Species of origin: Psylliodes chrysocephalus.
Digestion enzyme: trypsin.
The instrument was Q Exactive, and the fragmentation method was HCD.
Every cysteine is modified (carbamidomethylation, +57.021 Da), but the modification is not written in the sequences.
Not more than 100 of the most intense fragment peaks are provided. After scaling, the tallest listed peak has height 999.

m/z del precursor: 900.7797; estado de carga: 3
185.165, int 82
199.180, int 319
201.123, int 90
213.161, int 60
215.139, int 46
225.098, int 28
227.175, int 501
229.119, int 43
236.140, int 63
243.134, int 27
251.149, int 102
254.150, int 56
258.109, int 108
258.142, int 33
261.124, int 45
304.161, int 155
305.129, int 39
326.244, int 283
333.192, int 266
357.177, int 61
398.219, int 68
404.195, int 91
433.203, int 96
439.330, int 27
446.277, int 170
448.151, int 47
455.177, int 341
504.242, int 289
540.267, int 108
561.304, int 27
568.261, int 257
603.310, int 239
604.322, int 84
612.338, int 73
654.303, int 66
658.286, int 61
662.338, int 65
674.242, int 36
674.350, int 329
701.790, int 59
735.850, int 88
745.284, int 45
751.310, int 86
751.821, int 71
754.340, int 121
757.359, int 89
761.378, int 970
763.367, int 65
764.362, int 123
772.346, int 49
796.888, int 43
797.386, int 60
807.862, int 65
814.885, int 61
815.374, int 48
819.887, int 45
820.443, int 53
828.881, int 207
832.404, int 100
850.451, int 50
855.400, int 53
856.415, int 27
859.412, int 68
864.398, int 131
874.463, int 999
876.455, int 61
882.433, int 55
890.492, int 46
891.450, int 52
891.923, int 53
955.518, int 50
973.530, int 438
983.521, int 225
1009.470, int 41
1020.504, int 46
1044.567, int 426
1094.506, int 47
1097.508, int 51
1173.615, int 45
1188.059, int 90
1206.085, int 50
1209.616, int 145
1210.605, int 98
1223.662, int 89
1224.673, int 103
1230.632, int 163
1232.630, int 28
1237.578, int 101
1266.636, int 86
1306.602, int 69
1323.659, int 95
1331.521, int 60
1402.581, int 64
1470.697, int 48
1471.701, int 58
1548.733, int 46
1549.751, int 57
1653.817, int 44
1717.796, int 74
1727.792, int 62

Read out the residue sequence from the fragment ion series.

In neutral form, the 3+ precursor at m/z 900.7797 has a mass of 2699.317 Da.

y ladder from the C-terminus, baseline water + proton = 19.018:
y2 304.161: +285.143 = possibly E + R, or V + W
y3 433.203: +129.042 = E
y4 504.242: +71.039 = A
y5 603.310: +99.068 = V
y6 674.350: +71.040 = A
y7 761.378: +87.028 = S
y8 874.463: +113.085 = L/I
y9 973.530: +99.067 = V
y10 1044.567: +71.037 = A
y11 1173.615: +129.048 = E
y12 1230.632: +57.017 = G
y? 1717.796: +487.164 = an unassigned stretch
Going from the last y ion to the whole peptide (MH+): 982.53 = an unassigned stretch

Starting from a proton (1.007), the b series reads from the N-terminus:
b2 227.175: +226.168 = tentatively L/I + L/I
b3 326.244: +99.069 = V
b4 439.330: +113.086 = L/I
b? 983.521: +544.191 = an unassigned stretch
b? 1209.616: +226.095 = possibly E + P
b? 1266.636: +57.020 = G
b? 1323.659: +57.023 = G
b? 1470.697: +147.038 = M(+15.99)
b? 1727.792: +257.095 = possibly C(+57.02) + P, or E + Q

So far the sequence reads {226.168}VL{544.191}{226.095}GGM[+15.9949]GEAVLSAVAE{285.143}, with masses in place of the unread parts. Any L could be I.

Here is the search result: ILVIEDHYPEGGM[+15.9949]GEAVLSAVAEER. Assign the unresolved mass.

Gap 226.168 -> IL (226.168)
Gap 544.191 -> EDHY (544.192)
Gap 226.095 -> PE (226.095)
Gap 285.143 -> ER (285.144)
Peptide mass: 2699.311 Da (calculated).

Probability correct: 99%
Peak labels:
185.165  internal-LV-CO
199.180  a2+
201.123  internal-LS
213.161  internal-LV
215.139  internal-IE-CO
227.175  b2+
243.134  internal-IE
258.109  internal-GEA
261.124  internal-YP
304.161  y2+
326.244  b3+
357.177  internal-GEAV
433.203  y3+
439.330  b4+
504.242  y4+
603.310  y5+
662.338  b12++
674.350  y6+
735.850  b13++
761.378  y7+
764.362  b14++
828.881  b15++
855.400  b16-H2O++
859.412  y17++
864.398  b16++
874.463  y8+
955.518  y9-H2O+
973.530  y9+
983.521  b8+
1009.470  y19++
1044.567  y10+
1173.615  y11+
1209.616  b10+
1230.632  y12+
1237.578  y23++
1266.636  b11+
1323.659  b12+
1470.697  b13+
1471.701  b13+ 13C
1653.817  y17-CH4SO+
1717.796  y17+
1727.792  b16+